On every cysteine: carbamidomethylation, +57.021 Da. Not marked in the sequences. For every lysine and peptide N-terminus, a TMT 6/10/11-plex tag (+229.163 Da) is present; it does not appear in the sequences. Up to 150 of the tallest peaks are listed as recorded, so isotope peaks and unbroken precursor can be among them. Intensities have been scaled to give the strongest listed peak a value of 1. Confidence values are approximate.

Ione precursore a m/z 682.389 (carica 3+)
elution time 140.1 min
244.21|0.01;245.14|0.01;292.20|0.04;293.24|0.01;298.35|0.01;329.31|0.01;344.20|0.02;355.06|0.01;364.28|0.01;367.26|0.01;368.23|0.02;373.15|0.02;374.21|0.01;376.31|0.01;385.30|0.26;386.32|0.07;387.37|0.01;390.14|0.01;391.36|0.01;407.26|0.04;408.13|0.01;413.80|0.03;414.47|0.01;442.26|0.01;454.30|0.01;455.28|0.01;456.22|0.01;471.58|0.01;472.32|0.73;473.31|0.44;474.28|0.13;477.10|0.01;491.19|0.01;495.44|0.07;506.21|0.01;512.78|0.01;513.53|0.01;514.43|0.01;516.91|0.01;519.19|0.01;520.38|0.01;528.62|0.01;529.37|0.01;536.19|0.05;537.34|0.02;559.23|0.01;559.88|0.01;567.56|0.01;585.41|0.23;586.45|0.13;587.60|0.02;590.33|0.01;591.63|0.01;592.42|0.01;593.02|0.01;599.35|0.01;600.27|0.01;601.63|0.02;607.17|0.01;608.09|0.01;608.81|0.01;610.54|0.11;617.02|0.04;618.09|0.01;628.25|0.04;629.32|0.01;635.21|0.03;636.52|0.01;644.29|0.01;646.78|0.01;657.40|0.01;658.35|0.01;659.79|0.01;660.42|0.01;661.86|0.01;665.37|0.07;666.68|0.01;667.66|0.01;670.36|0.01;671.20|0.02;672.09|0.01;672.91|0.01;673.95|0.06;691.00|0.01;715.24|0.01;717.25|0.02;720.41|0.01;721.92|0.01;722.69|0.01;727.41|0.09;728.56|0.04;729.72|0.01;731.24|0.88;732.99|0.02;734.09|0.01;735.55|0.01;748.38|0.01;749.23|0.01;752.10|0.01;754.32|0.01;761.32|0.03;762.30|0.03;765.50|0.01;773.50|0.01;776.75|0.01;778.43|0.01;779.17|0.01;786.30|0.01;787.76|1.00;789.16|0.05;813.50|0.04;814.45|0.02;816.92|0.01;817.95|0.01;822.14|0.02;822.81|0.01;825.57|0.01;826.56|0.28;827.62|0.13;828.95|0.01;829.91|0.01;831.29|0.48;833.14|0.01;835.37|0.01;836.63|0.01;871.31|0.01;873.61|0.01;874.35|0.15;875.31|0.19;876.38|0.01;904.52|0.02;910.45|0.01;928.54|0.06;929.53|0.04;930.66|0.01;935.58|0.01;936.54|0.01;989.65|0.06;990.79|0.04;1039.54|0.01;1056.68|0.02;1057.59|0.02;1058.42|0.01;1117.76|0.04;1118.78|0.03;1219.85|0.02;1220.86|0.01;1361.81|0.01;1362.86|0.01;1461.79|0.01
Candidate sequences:
- VLADVVYQDEVISPLR (high)
Mods: only the fixed ones
Elemental formula: C90[13C]4H154N21[15N]O28
Cleavages seen: 8 of 15
Protein match: Replication factor C subunit 4 (PAPYR_287, A0ABQ8UX50)
Taxon: Paratrimastix pyriformis
Order not shown by the fragments: V1-V5, E10-V11, P14-R16
Assignments: 385.30 y3, 386.32 y3 iso1, 407.26 y7++, 472.32 y4, 585.41 y5, 610.54 y10++, 617.02 b9++, 727.41 b5, 728.56 b5 iso1, 731.24 b11++, 787.76 b12++, 813.50 y7, 814.45 y7 iso1, 826.56 b6, 827.62 b6 iso1, 831.29 b13++, 928.54 y8, 989.65 b7, 990.79 b7 iso1, 1056.68 y9, 1057.59 y9 iso1, 1117.76 b8, 1118.78 b8 iso1

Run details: Species: Paratrimastix pyriformis. Sample details: material: cells; tmt channels: differential centrifugation subcellular fractions (LOPIT). Enzymatic digestion was performed using trypsin. The instrument in this experiment was Orbitrap Fusion; ions were fragmented by CID. Fragments were measured at unit resolution, so match them within 0.5 m/z.